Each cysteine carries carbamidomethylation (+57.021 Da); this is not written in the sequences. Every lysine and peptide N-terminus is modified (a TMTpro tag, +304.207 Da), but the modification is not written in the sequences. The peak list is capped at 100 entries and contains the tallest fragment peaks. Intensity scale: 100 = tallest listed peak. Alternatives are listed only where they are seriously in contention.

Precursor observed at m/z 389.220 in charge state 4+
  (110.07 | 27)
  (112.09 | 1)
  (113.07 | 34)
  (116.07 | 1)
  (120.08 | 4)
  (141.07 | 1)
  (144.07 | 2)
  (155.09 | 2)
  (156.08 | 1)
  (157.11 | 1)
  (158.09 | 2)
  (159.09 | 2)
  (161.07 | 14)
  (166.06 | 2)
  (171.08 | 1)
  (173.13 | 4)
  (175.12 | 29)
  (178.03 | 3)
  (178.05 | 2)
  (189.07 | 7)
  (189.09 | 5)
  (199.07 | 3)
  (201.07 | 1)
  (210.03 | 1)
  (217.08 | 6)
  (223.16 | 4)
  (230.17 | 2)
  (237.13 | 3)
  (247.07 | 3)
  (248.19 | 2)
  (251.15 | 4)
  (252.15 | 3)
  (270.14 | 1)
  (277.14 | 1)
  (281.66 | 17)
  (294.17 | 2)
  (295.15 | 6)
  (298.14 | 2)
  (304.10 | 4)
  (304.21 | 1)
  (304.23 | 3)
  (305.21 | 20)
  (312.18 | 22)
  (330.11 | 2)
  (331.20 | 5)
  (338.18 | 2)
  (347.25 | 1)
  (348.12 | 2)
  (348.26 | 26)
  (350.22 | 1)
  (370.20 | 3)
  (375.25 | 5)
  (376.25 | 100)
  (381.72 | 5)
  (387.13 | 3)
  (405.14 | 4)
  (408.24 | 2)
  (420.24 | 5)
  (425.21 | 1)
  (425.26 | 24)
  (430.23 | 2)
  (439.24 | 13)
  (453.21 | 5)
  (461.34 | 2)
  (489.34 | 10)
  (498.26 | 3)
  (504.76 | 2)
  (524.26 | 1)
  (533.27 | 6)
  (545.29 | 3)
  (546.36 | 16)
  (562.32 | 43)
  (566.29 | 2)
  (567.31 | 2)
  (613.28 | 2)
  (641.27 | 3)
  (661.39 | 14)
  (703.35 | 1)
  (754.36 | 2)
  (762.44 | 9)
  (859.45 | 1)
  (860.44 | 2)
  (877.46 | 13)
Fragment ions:
immonium H 110.07
immonium R-NH3 112.09
y1-H2O 157.11
y1-NH3 158.09
internal GM-CO 161.07
y1 175.12
internal GM 189.07
internal DT-CO 189.09
internal DT-H2O 199.07
internal DT 217.08
internal HI-CO 223.16
internal VH 237.13
internal MD 247.07
internal HI 251.15
y4^2 281.66
y2-H2O 294.17
y2-NH3 295.15
internal GMD 304.10
intact tag 305.21
y2 312.18
internal MDT-H2O 330.11
y5^2 331.20
internal TVH 338.18
internal MDT 348.12
a1 348.26
internal VHI 350.22
b1 376.25
y6^2 381.72
internal GMDT 405.14
y3-NH3 408.24
y3 425.26
y7-H2O^2 430.23
y7^2 439.24
internal DTVH 453.21
a2 461.34
b2 489.34
y8^2 504.76
y9-H2O^2 524.26
y9^2 533.27
y4-NH3 545.29
b3 546.36
y4 562.32
y5 661.39
y6 762.44
y7-H2O 859.45
y7-NH3 860.44
y7 877.46
Suggested sequence: ALGMDTVHIHR (high)
Intensity explained: 82%; Cleavages seen: 10 of 10; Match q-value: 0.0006; Protein match: 5-oxoprolinase (Oplah, Q8K010); Organism: Mus musculus; Measured neutral mass: 1552.851 Da

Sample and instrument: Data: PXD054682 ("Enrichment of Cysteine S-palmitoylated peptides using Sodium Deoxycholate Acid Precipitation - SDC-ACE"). The study's record names Acyrthosiphon pisum and Mus musculus. Sample conditions: material: tissue membrane protein fraction (pooled TMT mix of six tissues); tmt channels: kidney, heart, brain, liver, brown adipose tissue, white adipose tissue (2 replicates each), tissue mixture; extract: SDC-ACE enriched de-palmitoylated peptides; method: TMTpro labelling, high pH RP fractionation, Orbitrap Exploris 480, HCD; fraction: high pH fraction 04. Digest: trypsin. Peptides were fragmented with HCD.